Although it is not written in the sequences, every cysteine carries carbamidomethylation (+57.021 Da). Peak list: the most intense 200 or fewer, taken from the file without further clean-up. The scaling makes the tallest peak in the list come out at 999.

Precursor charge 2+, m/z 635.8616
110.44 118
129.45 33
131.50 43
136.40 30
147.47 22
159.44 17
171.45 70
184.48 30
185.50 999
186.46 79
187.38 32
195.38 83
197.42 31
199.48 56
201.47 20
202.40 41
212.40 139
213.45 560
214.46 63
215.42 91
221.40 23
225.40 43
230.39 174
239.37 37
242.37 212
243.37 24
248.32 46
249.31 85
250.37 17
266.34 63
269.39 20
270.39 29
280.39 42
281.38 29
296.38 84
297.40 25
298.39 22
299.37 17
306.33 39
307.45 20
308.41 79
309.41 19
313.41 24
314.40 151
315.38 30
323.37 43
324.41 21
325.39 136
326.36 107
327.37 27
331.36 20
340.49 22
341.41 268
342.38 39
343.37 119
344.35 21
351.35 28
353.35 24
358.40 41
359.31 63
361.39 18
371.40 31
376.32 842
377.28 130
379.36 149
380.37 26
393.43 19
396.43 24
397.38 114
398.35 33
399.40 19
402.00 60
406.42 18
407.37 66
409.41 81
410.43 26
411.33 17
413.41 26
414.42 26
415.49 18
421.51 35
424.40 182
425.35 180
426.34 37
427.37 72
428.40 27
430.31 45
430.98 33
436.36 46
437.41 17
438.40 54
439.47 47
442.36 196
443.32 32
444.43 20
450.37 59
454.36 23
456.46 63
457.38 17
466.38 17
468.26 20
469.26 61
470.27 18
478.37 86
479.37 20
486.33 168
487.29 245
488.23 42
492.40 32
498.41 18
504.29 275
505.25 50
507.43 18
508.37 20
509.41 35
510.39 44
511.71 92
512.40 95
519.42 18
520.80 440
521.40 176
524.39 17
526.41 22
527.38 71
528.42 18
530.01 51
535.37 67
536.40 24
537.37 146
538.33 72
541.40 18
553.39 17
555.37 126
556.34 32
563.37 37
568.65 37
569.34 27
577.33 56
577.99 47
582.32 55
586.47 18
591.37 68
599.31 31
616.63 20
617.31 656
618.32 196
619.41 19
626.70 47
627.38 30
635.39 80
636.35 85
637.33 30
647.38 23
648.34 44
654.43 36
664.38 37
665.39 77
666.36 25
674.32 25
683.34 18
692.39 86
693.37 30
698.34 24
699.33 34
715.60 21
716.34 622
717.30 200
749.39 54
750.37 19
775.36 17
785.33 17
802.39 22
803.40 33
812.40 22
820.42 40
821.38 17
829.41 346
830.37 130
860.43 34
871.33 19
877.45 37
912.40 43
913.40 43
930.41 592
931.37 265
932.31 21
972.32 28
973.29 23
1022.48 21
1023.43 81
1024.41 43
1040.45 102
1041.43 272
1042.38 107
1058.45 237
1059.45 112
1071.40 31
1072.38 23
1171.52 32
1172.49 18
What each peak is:
a2: 185.50
b2-H2O: 195.38
b2: 213.45
b3: 341.41
y3: 376.32
y3 iso1: 377.28
b4-H2O: 424.40
b4: 442.36
b4 iso1: 443.32
y4-H2O: 486.33
y4-NH3: 487.29
y4-NH3 iso1: 488.23
y4: 504.29
y4 iso1: 505.25
y9-H2O^2: 520.80
b5-H2O: 537.37
b5: 555.37
b5 iso1: 556.34
y5: 617.31
y5 iso1: 618.32
b6: 654.43
y6: 716.34
y6 iso1: 717.30
y7: 829.41
y7 iso1: 830.37
y8: 930.41
y8 iso1: 931.37
y9: 1058.45
y9 iso1: 1059.45
First choice: VLQTLVIQHGY (99%)
Chemical formula: C59H95N15O16; Monoisotopic mass: 1269.7081 Da; Intensity explained: 51%; Backbone bonds with an ion: 7 of 10; Source protein: Integrator complex subunit 1 (IntS1, Q9W1C5); Protein's organism: Drosophila melanogaster; Neutral mass: 1269.709 Da; Order not fixed by the main ion series: V1-L2, H9-Y11

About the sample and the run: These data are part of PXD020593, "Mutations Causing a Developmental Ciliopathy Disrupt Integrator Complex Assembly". Species in the dataset: Drosophila melanogaster and Homo sapiens. Digestion of the proteins employed trypsin. Spectra from Orbitrap Fusion. Fragment tolerance: 0.5 m/z.